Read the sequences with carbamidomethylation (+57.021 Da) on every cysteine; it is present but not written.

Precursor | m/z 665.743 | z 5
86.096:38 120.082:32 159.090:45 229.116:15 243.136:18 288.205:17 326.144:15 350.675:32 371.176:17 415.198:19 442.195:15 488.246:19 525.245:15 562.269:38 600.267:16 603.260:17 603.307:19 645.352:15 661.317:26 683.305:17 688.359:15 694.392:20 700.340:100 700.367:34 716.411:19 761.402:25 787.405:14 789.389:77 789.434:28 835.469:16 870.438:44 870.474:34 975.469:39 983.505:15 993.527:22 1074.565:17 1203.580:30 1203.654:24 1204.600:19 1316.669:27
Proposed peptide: REEFVQWVELLPDTQTPSWLGLPNNAER [high]
Modifications: none; Elemental formula: C150H226N40O46; Calculated monoisotopic mass: 3323.6575 Da; Protein match: Cytoplasmic dynein 1 heavy chain 1 (DYNC1H1, Q14204); Position in protein: 4302-4329; Order not fixed by the main ion series: R1-E3, V5-Q6, V8-E9, L11-L20, G21-L22, P23-R28
Fragment assignments: 700.340 -> y6+ | 789.389 -> b6+ | 159.090 -> imm(W) | 870.438 -> y8+ | 975.469 -> b7+ | 86.096 -> imm(L/I) | 562.269 -> b4+ | 350.675 -> y6++ | 120.082 -> imm(F) | 1203.580 -> b9+ | 1316.669 -> b10+ | 761.402 -> a6+ | 415.198 -> b3+ | 488.246 -> b7++ | 243.136 -> int(EL) | 683.305 -> y6-NH3+ | 371.176 -> int(PSW) | 442.195 -> int(PDTQ)

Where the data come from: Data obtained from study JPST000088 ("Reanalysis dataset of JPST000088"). Sample origin: Homo sapiens. The digestion used trypsin. The spectra were recorded on TripleTOF 5600.